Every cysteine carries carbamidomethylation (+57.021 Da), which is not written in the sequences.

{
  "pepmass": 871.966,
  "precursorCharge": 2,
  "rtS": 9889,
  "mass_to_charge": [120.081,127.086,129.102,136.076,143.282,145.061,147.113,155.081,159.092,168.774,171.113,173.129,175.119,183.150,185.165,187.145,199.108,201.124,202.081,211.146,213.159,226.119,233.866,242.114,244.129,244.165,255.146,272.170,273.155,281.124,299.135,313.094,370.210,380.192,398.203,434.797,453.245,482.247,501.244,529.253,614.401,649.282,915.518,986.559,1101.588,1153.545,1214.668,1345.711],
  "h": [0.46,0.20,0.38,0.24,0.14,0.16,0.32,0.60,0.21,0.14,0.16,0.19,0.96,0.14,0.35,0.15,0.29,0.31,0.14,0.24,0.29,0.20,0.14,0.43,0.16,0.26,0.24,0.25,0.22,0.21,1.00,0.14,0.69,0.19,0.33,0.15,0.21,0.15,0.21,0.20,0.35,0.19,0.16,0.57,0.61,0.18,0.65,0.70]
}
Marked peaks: 299.135: b_4; 175.119: y_1; 1345.711: y_13; 370.210: a_5; 1214.668: y_12; 1101.588: y_11; 155.081: b_2; 986.559: y_10; 242.114: b_3; 614.401: y_6; 398.203: b_5; 281.124: b_4-H2O; 127.086: a_2; 226.119: int. SGV-H2O; 380.192: b_5-H2O; 244.129: int. SGV; 915.518: y_9; 145.061: int. GS; 202.081: int. GSG
Candidate: PGSGVMLDAATEAAIIAR, very strong, 99%
PTMs: none; Cleavages seen: 10 of 17; Protein match: Uncharacterized protein (CHLRE_15g640000v5, A0A2K3CWN0); Observed mass: 1741.917 Da; Stretches of unproven order: P1-G2, A10-E12, A13-A17

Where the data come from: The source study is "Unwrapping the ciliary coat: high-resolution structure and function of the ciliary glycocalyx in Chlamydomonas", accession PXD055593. The sample under study is from Chlamydomonas reinhardtii. The study characterises the ciliary glycocalyx of Chlamydomonas reinhardtii, whose main component is the mucin-like glycoprotein FMG1B, using cryo-EM, cryo-ET and proteomics, and compares wild type with fmg1b and fmg1a-fmg1b mutants. The runs deposited here are in-source CID LC-MS/MS analyses of isolated cilia from the wild-type strain, used to identify N-glycosites of FMG1B. Conditions of this sample: strain: M32; genotype: wild type; material: isolated cilia. Proteins were proteolysed with trypsin. The spectra come from Q Exactive HF, and fragmentation was by HCD.